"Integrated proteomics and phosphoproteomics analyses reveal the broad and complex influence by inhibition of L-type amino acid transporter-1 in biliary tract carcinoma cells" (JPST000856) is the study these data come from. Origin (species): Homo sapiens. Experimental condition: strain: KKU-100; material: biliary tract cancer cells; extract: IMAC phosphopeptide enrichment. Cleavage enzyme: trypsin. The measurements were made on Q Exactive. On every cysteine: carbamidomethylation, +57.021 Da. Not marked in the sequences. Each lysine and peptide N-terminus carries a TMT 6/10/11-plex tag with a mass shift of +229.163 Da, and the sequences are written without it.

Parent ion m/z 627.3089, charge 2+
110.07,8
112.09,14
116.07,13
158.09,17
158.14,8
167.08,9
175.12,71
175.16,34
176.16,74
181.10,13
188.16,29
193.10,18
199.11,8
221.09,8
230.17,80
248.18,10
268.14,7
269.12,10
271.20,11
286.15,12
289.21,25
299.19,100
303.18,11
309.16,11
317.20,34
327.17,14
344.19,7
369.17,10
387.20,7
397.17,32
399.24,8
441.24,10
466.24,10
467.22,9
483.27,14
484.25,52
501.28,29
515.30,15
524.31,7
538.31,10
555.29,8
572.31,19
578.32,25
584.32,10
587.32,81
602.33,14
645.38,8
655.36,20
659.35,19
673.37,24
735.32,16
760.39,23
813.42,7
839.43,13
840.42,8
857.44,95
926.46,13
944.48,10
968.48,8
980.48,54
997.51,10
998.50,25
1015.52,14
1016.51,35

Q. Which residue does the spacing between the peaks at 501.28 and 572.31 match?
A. It works out to 71.03, which fits alanine (A) (residue mass 71.04).

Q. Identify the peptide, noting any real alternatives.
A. S(+79.97)PTSAPTQR
Estimated probability: 99%

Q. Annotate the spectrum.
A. 857.44 = y8 | 230.17 = intact tag | 175.12 = y1 | 484.25 = y4-NH3 | 397.17 = b1 | 501.28 = y4 | 578.32 = p-H3PO4++ | 760.39 = y7 | 655.36 = b5-H3PO4 | 572.31 = y5 | 659.35 = y6 | 158.09 = y1-NH3 | 735.32 = b5-H2O | 327.17 = int. PTQ | 112.09 = Imm-R-NH3 | 483.27 = y4-H2O | 839.43 = y8-H2O | 286.15 = y2-NH3 | 309.16 = int. PTQ-H2O | 303.18 = y2 | 369.17 = a1 | 584.32 = b4-H3PO4 | 555.29 = y5-NH3 | 840.42 = y8-NH3 | 387.20 = y3-NH3